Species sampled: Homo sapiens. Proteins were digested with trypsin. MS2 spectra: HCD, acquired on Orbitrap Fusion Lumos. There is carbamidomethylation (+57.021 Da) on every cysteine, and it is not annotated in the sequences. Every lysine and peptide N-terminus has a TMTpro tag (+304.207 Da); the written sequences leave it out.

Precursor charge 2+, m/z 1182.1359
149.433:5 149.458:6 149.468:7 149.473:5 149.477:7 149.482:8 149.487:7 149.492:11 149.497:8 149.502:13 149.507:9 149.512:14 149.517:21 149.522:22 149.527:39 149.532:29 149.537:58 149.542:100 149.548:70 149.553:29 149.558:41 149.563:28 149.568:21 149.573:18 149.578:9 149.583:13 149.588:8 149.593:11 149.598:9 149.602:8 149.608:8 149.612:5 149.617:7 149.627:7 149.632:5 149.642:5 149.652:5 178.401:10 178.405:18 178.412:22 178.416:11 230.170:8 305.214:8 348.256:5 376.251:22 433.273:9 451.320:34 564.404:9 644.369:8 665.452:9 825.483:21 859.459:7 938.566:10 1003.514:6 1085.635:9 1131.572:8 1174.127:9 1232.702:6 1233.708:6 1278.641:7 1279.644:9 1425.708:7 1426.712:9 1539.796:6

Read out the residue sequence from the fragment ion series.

The uncharged mass of the precursor at m/z 1182.1359 (2+) is 2362.257 Da.

y ladder as read from the C-terminus, with water plus a proton (19.018) as the base:
y1 451.320: +432.302 = K(+304.21)
y2 564.404: +113.084 = L/I
y3 665.452: +101.048 = T
y4 825.483: +160.031 = C(+57.02)
y5 938.566: +113.083 = L/I
y6 1085.635: +147.069 = F
y7 1232.702: +147.067 = F
Step from the final y ion to the whole peptide (MH+): 1130.56 = a stretch of undetermined residues

Starting from a proton (1.007), the b series reads from the N-terminus:
b1 376.251: +375.244 = A with the terminal +304.21
b2 433.273: +57.022 = G
b4 644.369: +211.096 = a gap (could be N + P, in either order)
b6 859.459: +215.090 = a gap (could be N + T, or Q + S, in either order)
b8 1003.514: +144.055 = a gap (could be G + S, in either order)
b9 1131.572: +128.058 = Q
b10 1278.641: +147.069 = F
b11 1425.708: +147.067 = F

Combined: AG{211.096}{215.090}{144.055}QFFLCTLK. These steps give only the mass of each gap. L = Leu or Ile.

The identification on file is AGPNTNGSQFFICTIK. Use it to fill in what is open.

The gap of 211.096 is PN, calculated 211.096.
The gap of 215.090 is TN, calculated 215.091.
The gap of 144.055 is GS, calculated 144.053.
Whole peptide: calculated 2362.260 Da, measured 2362.257.

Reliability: 0.99
Fragment ions: 305.214: whole tag, 348.256: a1, 376.251: b1, 433.273: b2, 451.320: y1, 564.404: y2, 644.369: b4, 665.452: y3, 825.483: y4, 859.459: b6, 938.566: y5, 1003.514: b8, 1085.635: y6, 1131.572: b9, 1232.702: y7, 1233.708: y7 isotope, 1278.641: b10, 1279.644: b10 isotope, 1425.708: b11, 1426.712: b11 isotope